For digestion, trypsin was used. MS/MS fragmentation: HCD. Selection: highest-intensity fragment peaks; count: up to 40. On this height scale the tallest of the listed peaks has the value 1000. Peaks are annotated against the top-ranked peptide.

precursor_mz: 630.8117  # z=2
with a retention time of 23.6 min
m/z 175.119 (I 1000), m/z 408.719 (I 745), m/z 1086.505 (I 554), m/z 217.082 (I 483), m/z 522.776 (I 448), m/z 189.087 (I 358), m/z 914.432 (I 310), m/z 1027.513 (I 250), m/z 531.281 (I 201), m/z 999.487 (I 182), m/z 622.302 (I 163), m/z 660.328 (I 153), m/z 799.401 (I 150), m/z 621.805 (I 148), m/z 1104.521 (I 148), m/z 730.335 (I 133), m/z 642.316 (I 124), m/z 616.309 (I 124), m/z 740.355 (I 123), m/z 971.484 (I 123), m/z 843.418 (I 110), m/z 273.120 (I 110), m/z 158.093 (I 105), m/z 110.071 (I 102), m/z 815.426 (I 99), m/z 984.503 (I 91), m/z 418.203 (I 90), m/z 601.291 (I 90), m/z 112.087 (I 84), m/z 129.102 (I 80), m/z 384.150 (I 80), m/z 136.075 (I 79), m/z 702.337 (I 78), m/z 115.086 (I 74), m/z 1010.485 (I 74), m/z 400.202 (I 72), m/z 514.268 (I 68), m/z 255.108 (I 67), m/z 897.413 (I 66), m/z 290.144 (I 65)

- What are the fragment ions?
  y1 +R	175.119
y2 +D	290.144
y3 +Q	418.203
y4 +L	531.281
y5 +E	660.328
y6 2+ +R	408.719
y8 2+ +LD	522.776
b2 +SE	217.082
b5 +LDR	601.291
b6 +E	730.335
b7 +L	843.418
b8 +Q	971.484
b9 +D	1086.505
y1-NH3	158.093
y2-NH3	273.120
y4-NH3	514.268
y5-H2O	642.316
y6-NH3	799.401
y6-NH3 2+	400.202
y7-NH3	914.432
y8-NH3	1027.513
a2	189.087
a6	702.337
a7	815.426
precursor-H2O 2+	621.805
precursor-NH3 2+	622.302
imm(R-NH3)	112.087

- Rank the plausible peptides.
  SELDRELQDR (prob. 0.99)

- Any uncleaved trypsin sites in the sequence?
  missed=1; after R5.

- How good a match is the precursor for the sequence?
  -1.4 ppm, based on a calculated m/z of 630.8126.

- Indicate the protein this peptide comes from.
  Protocadherin Fat 4 (FAT4, Q6V0I7), residues 1056 to 1065.

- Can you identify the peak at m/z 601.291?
  At m/z 601.291: b5, corresponding to the first 5 residues (SELDR), charge 1+.